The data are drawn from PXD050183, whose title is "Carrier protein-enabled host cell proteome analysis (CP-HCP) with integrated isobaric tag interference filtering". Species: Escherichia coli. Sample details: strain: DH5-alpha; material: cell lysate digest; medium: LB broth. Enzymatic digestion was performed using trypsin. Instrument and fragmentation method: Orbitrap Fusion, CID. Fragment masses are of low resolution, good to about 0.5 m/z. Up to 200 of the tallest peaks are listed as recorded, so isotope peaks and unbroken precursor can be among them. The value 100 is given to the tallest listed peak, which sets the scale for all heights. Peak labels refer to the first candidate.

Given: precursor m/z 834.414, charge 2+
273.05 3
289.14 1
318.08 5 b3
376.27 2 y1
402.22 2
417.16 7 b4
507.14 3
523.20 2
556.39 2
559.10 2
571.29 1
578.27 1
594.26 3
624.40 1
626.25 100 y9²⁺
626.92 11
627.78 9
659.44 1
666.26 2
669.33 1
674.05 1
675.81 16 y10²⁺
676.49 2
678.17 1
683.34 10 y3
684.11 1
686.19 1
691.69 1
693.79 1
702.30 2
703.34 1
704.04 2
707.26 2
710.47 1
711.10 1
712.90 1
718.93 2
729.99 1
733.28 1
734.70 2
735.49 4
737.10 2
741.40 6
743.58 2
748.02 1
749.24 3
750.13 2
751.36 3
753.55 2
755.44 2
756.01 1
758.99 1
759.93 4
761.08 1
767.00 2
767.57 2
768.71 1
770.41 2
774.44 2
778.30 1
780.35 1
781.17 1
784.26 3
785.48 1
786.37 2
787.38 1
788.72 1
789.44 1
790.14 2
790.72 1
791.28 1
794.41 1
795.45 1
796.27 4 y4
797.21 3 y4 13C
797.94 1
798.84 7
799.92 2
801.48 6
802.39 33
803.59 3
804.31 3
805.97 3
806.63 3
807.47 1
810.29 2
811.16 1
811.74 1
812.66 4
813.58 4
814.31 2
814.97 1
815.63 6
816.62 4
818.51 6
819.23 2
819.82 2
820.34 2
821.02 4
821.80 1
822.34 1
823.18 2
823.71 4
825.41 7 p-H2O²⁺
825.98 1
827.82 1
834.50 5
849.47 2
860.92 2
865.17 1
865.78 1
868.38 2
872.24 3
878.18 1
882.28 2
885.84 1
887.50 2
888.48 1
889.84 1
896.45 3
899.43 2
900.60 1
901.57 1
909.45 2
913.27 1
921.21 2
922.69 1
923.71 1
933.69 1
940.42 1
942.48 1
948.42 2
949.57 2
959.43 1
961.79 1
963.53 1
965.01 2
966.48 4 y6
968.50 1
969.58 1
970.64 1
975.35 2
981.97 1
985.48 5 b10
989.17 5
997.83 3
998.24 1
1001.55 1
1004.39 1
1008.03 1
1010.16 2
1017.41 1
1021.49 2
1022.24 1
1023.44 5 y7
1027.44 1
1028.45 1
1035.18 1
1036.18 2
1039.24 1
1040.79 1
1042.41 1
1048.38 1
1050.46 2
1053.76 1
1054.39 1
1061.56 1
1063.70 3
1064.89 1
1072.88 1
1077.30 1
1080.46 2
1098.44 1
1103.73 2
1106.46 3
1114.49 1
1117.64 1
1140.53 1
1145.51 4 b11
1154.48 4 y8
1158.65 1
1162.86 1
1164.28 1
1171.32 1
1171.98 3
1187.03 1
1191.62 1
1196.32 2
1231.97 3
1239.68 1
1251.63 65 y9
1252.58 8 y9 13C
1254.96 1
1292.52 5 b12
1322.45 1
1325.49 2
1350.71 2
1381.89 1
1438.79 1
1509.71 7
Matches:
* DAMVPMGGLLC[+57.0215]M[+15.9949]K[+229.1629], probability 0.99
Modified residues: carbamidomethylation on C11, oxidation on M12 and a TMT 6/10/11-plex tag on K13
Molecular formula: C67[13C]4H123N16[15N]O20S4
Share of listed intensity explained: 39%
Bonds covered: 9 of 12
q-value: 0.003
From protein: Tryptophanase (tnaA, Q8XB34)